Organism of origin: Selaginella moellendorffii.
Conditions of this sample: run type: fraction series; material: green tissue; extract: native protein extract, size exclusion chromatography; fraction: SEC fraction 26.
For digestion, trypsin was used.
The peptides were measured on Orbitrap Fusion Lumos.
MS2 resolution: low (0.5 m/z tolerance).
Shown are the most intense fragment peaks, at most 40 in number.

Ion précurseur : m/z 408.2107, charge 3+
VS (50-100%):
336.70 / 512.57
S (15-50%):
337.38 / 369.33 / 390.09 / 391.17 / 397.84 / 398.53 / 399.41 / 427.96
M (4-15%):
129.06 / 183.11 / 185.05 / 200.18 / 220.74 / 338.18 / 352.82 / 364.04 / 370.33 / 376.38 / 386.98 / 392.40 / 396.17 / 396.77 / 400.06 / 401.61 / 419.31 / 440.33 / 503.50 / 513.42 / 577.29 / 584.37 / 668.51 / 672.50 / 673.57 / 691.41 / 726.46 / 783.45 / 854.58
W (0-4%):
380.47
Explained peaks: 183.11 b2-NH3, 200.18 b2, 220.74 y4^2+, 369.33 y3, 370.33 y3 isotope, 400.06 y8^2+, 427.96 b9^2+, 440.33 y4, 503.50 y10-H2O^2+, 512.57 y10^2+, 668.51 b7, 783.45 b8, 854.58 b9
Peptide: AKPQAGDDAPPR - 0.99
Modified residues: none; Bond coverage: 5 of 11; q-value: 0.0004; Species: Selaginella moellendorffii; Neutral mass: 1221.610 Da; Order not shown by the fragments: A1-K2, P3-Q4, A5-D7, P10-R12